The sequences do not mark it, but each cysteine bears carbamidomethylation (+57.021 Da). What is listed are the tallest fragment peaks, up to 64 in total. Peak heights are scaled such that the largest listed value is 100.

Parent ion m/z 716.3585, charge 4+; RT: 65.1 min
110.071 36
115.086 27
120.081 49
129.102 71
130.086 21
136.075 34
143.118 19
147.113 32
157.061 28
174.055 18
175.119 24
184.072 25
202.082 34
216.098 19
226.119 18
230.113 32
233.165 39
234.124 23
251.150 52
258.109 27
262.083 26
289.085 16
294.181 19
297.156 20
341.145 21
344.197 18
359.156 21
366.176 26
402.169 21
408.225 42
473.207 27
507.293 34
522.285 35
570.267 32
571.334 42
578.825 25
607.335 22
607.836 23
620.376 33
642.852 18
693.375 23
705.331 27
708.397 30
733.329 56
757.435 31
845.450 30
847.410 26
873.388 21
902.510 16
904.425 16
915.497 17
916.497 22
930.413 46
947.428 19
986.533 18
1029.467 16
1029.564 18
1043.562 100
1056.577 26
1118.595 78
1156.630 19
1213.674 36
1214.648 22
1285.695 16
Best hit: LHDFGYR[+0.9840]GVSSQETAGIGASAHLVNFK
ID confidence: 0.80
Other possibilities: LHDFGYRGVSSQ[+0.9840]ETAGIGASAHLVNFK (0.15)
Too few site-determining ions to place the modification firmly.
Taxon: Homo sapiens
Measured neutral mass: 2861.405 Da
Fragment matches (first sequence):
110.071 36 immonium H
115.086 27 unknown
120.081 49 immonium F
129.102 71 y1-H2O
130.086 21 y1-NH3
136.075 34 immonium Y
143.118 19 unknown
147.113 32 y1
157.061 28 unknown
174.055 18 unknown
175.119 24 unknown
184.072 25 unknown
202.082 34 unknown
216.098 19 internal-SQ
226.119 18 unknown
230.113 32 internal-TAG
233.165 39 unknown
234.124 23 unknown
251.150 52 b2
258.109 27 internal-QE
262.083 26 unknown
289.085 16 unknown
294.181 19 y2
297.156 20 unknown
341.145 21 internal-QET-H2O
344.197 18 unknown
359.156 21 internal-QET
366.176 26 b3
402.169 21 unknown
408.225 42 y3
473.207 27 unknown
507.293 34 y4
522.285 35 y10(2+)
570.267 32 b5
571.334 42 unknown
578.825 25 y11(2+)
607.335 22 y12(2+)
607.836 23 y12(2+)+i
620.376 33 y5
642.852 18 y13(2+)
693.375 23 y14(2+)
705.331 27 a6
708.397 30 unknown
733.329 56 b6
757.435 31 y6
845.450 30 unknown
847.410 26 unknown
873.388 21 b7-NH3
902.510 16 unknown
904.425 16 unknown
915.497 17 y8
916.497 22 unknown
930.413 46 b8-NH3
947.428 19 b8
986.533 18 y9
1029.467 16 b9-NH3
1029.564 18 unknown
1043.562 100 y10
1056.577 26 unknown
1118.595 78 unknown
1156.630 19 y11
1213.674 36 y12
1214.648 22 unknown
1285.695 16 unknown

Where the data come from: Source species: Homo sapiens. Conditions of this sample: clinical group: histologically normal; time: adult; material: spinal cord; extract: basic reversed-phase peptide fractionation; method: basic reversed-phase fractionation, LTQ Orbitrap Elite; fraction: 02. Digestion of the proteins employed trypsin. Which fragmentation method? HCD.